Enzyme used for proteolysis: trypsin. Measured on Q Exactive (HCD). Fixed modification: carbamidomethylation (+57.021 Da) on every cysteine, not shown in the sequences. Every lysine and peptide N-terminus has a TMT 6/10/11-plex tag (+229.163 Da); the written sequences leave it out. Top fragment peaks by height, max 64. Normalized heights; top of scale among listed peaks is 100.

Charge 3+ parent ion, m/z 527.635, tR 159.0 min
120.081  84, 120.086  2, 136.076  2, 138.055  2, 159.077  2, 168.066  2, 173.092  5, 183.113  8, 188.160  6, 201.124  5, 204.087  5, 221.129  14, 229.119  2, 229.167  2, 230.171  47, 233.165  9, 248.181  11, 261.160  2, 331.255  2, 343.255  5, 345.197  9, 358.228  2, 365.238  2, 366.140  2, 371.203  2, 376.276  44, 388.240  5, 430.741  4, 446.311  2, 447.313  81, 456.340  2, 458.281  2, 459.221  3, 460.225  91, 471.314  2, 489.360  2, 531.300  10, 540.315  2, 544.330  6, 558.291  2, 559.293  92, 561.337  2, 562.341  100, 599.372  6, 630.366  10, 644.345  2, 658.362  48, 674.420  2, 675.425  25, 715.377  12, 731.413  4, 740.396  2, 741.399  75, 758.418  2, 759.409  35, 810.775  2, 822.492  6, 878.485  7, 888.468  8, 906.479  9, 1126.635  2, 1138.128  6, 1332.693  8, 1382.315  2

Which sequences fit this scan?
DDVVTFIDAK - confident, 99%

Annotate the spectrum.
Imm-F = 120.081, internal VT-H2O = 183.113, internal VT = 201.124, internal ID = 229.119, cleaved tag = 230.171, internal FI-CO = 233.165, internal FI = 261.160, b1 = 345.197, y1 = 376.276, y2 = 447.313, b2 = 460.225, a3 = 531.300, y3-H2O = 544.330, b3 = 559.293, y3 = 562.341, a4 = 630.366, b4 = 658.362, y4 = 675.425, a5 = 731.413, b5-H2O = 741.399, b5 = 759.409, y5 = 822.492, a6 = 878.485, b6-H2O = 888.468, b6 = 906.479

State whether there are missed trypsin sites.
Missed cleavages: none.

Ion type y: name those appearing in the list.
y1, y2, y3, y4 and y5.

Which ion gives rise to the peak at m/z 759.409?
The m/z 759.409 peak is b5, meaning the first 5 residues (DDVVT), charge 1+.

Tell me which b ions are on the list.
b1, b2, b3, b4, b5 and b6.